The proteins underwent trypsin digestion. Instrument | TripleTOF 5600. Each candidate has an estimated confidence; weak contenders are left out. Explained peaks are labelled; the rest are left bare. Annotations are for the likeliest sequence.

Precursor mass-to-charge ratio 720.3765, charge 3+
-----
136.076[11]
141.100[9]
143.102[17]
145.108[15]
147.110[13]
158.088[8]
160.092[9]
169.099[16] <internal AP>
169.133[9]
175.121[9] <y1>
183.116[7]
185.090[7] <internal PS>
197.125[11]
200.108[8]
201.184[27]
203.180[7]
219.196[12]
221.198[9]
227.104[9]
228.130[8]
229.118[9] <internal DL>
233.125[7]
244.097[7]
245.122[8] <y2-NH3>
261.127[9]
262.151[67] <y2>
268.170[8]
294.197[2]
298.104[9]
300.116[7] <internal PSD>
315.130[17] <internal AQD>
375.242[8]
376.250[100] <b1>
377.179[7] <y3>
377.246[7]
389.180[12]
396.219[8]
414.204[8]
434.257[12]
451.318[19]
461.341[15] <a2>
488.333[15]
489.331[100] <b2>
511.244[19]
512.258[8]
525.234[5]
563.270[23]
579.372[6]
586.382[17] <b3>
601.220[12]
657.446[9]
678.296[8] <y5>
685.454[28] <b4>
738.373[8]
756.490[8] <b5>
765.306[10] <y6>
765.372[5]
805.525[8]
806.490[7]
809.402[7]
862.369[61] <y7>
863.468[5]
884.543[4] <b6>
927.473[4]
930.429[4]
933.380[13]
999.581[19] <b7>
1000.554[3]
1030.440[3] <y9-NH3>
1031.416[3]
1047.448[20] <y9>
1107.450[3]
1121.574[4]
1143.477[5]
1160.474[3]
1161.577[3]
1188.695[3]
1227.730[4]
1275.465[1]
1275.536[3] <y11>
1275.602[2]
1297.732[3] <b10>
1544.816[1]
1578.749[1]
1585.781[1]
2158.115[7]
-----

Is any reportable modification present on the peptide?
Yes. Present: an iTRAQ 8-plex tag on the N-terminus.

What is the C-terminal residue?
R (arginine).

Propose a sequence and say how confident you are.
1. (itraq8)-AIPVAQDLNAPSDWDSR (almost certain, 99%)

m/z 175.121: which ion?
The identity of the m/z 175.121 peak is y1: the last residue (R), charge 1+.